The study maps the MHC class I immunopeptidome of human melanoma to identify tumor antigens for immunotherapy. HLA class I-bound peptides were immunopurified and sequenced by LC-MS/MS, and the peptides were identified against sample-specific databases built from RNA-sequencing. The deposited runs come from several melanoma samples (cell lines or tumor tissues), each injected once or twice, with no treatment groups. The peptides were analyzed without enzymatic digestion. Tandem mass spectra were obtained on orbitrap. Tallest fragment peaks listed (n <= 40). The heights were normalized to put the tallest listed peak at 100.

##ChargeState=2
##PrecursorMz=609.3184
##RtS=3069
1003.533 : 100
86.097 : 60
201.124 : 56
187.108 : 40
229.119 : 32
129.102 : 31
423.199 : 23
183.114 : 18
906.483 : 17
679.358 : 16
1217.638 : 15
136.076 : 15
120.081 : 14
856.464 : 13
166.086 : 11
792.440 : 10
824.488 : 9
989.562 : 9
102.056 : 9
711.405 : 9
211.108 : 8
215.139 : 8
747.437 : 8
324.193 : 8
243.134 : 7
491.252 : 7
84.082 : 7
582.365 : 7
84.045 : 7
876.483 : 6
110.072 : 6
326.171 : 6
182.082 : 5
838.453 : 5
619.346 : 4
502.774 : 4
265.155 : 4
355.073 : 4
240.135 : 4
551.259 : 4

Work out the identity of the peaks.
84.082 imm(K-NH3) | 86.097 imm(L/I) | 120.081 imm(F) | 166.086 y1 | 187.108 a2 | 551.259 y4 | 679.358 y5 | 792.440 y6 | 906.483 y7 | 1003.533 y8 | 1217.638 precursor

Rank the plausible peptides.
  DVPNIKRNDF	0.99

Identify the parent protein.
Eukaryotic translation initiation factor 5A-1 (EIF5A, P63241), residues 80 to 89 (shared; other genes: 1).

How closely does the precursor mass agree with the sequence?
The expected m/z is 609.3173, making the error +1.8 ppm.